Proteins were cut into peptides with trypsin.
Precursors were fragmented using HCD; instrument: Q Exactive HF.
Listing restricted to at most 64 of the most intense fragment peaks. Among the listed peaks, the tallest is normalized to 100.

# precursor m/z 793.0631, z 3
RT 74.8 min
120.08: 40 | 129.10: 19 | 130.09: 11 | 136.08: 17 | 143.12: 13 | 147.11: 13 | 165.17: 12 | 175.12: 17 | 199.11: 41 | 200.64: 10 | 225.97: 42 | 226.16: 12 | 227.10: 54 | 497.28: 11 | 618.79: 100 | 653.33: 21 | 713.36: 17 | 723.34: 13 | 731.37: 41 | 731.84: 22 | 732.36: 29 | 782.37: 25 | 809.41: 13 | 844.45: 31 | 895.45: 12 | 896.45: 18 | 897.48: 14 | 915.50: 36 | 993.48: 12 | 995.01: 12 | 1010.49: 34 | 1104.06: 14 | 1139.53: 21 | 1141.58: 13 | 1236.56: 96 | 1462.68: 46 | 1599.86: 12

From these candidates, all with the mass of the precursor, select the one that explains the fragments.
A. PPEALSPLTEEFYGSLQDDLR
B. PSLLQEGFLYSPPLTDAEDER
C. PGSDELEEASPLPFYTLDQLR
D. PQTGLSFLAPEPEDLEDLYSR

Candidate D.

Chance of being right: 90%
Annotation:
- 175.12: y1+
- 653.33: y5+
- 782.37: y6+
- 895.45: y7+
- 1010.49: y8+
- 1139.53: y9+
- 1236.56: y10+
- 618.79: y10++
- 1462.68: y12+
- 731.84: y12++
- 497.28: b5+
- 731.37: b7+
- 844.45: b8+
- 915.50: b9+
- 1141.58: b11+
- 713.36: b7-H2O+
- 897.48: b9-H2O+
- 199.11: internal PE-CO
- 227.10: internal PE
- 120.08: F immonium
- 136.08: Y immonium